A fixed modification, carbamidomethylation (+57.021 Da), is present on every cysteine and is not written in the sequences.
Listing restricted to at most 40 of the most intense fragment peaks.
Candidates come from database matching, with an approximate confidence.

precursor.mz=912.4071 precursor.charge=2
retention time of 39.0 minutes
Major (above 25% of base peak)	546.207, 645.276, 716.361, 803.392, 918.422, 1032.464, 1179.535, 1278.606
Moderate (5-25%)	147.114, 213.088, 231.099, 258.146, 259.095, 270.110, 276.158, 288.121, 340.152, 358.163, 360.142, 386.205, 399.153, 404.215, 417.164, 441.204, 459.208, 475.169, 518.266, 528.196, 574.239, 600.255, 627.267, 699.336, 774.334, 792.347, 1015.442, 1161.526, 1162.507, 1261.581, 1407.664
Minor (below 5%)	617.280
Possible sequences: {"ADTEEVFNN[+0.9840]SPTNQEK": "99%"}
Modifications: deamidation on N9
Chemical formula: C75H114N20O33
Bond coverage: 11 of 15
Protein's organism: Homo sapiens
Order not shown by the fragments: A1-T3, P11-N13
Assigned peaks: 147.114 y(1)+ | 213.088 internal TE-H2O | 231.099 internal TE | 258.146 y(2)-H2O+ | 259.095 internal EE | 270.110 b(3)-H2O+ | 276.158 y(2)+ | 288.121 b(3)+ | 340.152 internal EEV-H2O | 358.163 internal EEV | 360.142 internal TEE | 386.205 y(3)-H2O+ | 399.153 b(4)-H2O+ | 404.215 y(3)+ | 417.164 b(4)+ | 459.208 internal TEEV | 475.169 internal DTEE | 528.196 b(5)-H2O+ | 546.207 b(5)+ | 617.280 a(6)+ | 627.267 b(6)-H2O+ | 645.276 b(6)+ | 699.336 y(6)-NH3+ | 716.361 y(6)+ | 774.334 b(7)-H2O+ | 792.347 b(7)+ | 803.392 y(7)+ | 918.422 y(8)+ | 1015.442 y(9)-NH3+ | 1032.464 y(9)+ | 1161.526 y(10)-H2O+ | 1162.507 y(10)-NH3+ | 1179.535 y(10)+ | 1261.581 y(11)-NH3+ | 1278.606 y(11)+

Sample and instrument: This one is from Homo sapiens. Proteolytic enzyme: trypsin. Fragmentation mode: HCD.